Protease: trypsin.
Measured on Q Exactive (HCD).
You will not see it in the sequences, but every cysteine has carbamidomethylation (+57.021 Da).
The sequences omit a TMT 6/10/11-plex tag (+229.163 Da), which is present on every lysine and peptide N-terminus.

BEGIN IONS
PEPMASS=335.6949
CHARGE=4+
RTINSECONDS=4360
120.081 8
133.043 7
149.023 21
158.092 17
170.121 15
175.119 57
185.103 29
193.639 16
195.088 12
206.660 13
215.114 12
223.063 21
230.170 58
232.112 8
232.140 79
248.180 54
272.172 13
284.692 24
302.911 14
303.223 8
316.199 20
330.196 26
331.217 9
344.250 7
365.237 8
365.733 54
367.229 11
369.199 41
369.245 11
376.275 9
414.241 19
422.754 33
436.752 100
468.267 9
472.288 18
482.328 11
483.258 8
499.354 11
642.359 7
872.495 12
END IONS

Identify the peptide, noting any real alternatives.
RICVNVHGR - 0.99

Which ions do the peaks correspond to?
- y1+, 175.12
- y2+, 232.14
- y3+, 369.20
- y3++, 185.10
- y4+, 468.27
- b1++, 193.64
- b2+, 499.35
- b3++, 330.20
- b5+, 872.50
- b5++, 436.75
- y1-NH3+, 158.09
- y2-NH3+, 215.11
- b2-NH3+, 482.33
- b3-NH3+, 642.36
- HG internal, 195.09
- imm. C(cam), 133.04
- whole tag, 230.17